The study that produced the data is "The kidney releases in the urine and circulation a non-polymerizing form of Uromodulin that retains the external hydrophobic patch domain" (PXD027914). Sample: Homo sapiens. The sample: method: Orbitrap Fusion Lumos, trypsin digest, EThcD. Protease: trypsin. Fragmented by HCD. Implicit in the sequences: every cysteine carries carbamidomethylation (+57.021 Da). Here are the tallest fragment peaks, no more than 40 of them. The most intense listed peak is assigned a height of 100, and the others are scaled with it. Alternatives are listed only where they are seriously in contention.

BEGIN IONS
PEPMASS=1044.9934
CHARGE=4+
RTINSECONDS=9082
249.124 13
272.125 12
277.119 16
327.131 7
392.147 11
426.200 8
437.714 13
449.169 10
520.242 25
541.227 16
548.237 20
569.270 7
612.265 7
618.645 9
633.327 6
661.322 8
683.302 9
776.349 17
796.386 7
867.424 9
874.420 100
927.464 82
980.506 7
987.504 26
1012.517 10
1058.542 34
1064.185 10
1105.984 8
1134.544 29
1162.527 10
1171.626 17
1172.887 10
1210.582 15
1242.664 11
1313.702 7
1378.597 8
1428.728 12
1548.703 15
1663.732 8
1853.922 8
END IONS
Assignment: FEDGVLDPDYPRN(+0.98)ISDGFDGIPDNVDAALALPAHSYSGR 0.75
Observed mass: 4175.944 Da
Peaks accounted for: 249.124 = a2+ | 272.125 = int DGV | 277.119 = b2+ | 327.131 = int PDN | 392.147 = b3+ | 426.200 = int PDNV | 437.714 = y8++ | 449.169 = b4+ | 520.242 = a5+ | 541.227 = int PDNVD | 548.237 = b5+ | 569.270 = y5+ | 612.265 = int PDNVDA | 618.645 = y18+++ | 633.327 = a6+ | 661.322 = b6+ | 776.349 = b7+ | 874.420 = y8+ | 927.464 = y18++ | 987.504 = y9+ | 1012.517 = y20++ | 1058.542 = y10+ | 1105.984 = b20++ | 1134.544 = y32+++ | 1162.527 = b21++ | 1171.626 = y11+ | 1172.887 = y33+++ | 1210.582 = y34+++ | 1242.664 = y12+ | 1313.702 = y13+ | 1428.728 = y14+ | 1853.922 = y18+